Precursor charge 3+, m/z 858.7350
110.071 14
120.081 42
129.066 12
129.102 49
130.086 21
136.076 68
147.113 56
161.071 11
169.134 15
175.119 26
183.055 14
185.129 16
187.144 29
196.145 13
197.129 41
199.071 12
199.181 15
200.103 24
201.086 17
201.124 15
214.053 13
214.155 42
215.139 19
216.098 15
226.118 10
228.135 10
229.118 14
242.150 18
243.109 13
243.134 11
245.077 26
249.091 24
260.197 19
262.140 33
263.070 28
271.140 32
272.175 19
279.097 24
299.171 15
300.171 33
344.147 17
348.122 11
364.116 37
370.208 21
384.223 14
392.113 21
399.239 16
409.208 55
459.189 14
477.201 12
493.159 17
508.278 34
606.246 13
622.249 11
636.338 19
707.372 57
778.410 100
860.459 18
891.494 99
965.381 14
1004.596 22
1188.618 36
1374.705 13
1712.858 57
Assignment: YDTNQDEVLTM[Oxidation]DEIIAAQVFDK, 0.99
Modified residues: oxidation on M11
Molecular formula: C111H172N26O42S
Theoretical neutral mass: 2573.1843 Da
Precursor mass error: -0.4 ppm
Intensity explained: 52%
Cleavages seen: 11 of 21
Species: Spodoptera frugiperda
Peak labels: 778.410 y7, 891.494 y8, 136.076 imm Y, 707.372 y6, 147.113 y1, 409.208 y3, 129.102 y1-H2O, 120.081 imm F, 364.116 int(TM[Oxidation]D), 508.278 y4, 262.140 y2, 271.140 int(AAQ), 279.097 b2, 370.208 int(AAQV), 130.086 y1-NH3, 392.113 int(M[Oxidation]DE), 636.338 y5, 344.147 int(DEV), 493.159 int(TM[Oxidation]DE), 299.171 int(AQV), 384.223 int(IAAQ), 965.381 b8, 477.201 int(LTM[Oxidation]D), 622.249 b5

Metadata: Species in the dataset: Spodoptera frugiperda and Trichoplusia ni. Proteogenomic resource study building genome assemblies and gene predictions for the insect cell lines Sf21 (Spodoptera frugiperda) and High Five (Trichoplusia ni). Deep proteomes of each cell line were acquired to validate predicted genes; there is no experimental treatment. Conditions of this sample: strain: Sf21; material: cells; extract: tryptic peptides, high pH reversed-phase prefractionated; method: MaxQuant Andromeda peak list, HCD FTMS. The proteins underwent trypsin digestion. Fragments with a clear isotope pattern were recalculated as singly charged ions.